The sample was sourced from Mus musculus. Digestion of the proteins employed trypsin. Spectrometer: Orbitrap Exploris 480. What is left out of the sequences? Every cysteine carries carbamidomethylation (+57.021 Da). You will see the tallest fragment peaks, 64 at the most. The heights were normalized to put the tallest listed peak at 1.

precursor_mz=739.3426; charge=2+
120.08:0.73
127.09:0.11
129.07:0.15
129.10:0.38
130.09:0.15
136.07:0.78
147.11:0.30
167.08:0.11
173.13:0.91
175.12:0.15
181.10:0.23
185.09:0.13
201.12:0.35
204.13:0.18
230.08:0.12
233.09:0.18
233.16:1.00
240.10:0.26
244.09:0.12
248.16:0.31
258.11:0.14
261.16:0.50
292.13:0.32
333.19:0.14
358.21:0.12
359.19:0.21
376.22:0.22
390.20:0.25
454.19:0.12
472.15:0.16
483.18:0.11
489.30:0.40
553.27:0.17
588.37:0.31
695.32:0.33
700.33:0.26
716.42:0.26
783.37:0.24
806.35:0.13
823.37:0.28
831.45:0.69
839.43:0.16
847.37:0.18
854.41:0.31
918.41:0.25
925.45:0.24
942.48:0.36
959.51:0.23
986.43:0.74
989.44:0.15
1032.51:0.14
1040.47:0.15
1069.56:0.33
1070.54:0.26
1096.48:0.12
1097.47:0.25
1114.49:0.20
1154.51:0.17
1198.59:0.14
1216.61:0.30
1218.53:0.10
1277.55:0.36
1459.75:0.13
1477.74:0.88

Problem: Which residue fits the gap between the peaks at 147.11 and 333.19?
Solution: Observed difference: 186.08. Matching residue: tryptophan (W). Residue mass: 186.08.

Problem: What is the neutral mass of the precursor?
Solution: Subtract 1.00728 from the m/z and multiply the result by 2: 1476.671 Da.

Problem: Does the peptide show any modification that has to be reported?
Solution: Negative.

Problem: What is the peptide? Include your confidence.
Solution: TVYQYQCTTWK (confident)

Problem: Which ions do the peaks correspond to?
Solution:
a2	173.13
imm(Y)	136.07
y7	986.43
y1-H2O	129.10
y9	1277.55
b2	201.12
y5	695.32
y1	147.11
y6	823.37
y8-NH3	1097.47
y8	1114.49
y1-NH3	130.09
y2	333.19
y6-NH3	806.35
y8-H2O	1096.48
Likely interfering peptide: EMNDAAM[+15.9949]FYTNR/2 at m/z 739.81, with y1 175.12, y3 390.20, y4 553.27, y5 700.33, y6 847.37, y7 918.41, y8 989.44